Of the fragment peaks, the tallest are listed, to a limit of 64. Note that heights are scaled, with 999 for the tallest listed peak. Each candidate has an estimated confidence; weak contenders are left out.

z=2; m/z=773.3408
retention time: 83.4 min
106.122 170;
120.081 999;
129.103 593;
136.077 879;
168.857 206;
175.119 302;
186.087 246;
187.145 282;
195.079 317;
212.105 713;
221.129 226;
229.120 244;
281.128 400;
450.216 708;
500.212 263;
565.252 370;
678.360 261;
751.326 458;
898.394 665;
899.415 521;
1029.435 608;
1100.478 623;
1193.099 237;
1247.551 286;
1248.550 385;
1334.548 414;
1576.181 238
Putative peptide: NPSFAMFWDSMGR, high, 99%
PTMs: none; Chemical formula: C69H96N18O19S2; Theoretical neutral mass: 1544.6541 Da; Precursor error: +8.4 ppm; Intensity explained: 56%; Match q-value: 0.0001; Source protein: RNA-binding protein RMD9, mitochondrial (RMD9, P53140); Position in protein: 120-132; Residues the ladder does not order: N1-P2, W8-D9, S10-G12
Peak identities:
106.122 170 = ?;
120.081 999 = immonium F;
129.103 593 = ?;
136.077 879 = ?;
168.857 206 = ?;
175.119 302 = y1;
186.087 246 = ?;
187.145 282 = ?;
195.079 317 = b2-NH3;
212.105 713 = b2;
221.129 226 = ?;
229.120 244 = ?;
281.128 400 = b3-H2O;
450.216 708 = y4;
500.212 263 = ?;
565.252 370 = ?;
678.360 261 = ?;
751.326 458 = y6;
898.394 665 = y7;
899.415 521 = ?;
1029.435 608 = y8;
1100.478 623 = y9;
1193.099 237 = ?;
1247.551 286 = y10;
1248.550 385 = y10 isotope;
1334.548 414 = ?;
1576.181 238 = ?

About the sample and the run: The biological material was derived from Saccharomyces cerevisiae. The digestion used trypsin. MS2 fragmentation method: HCD.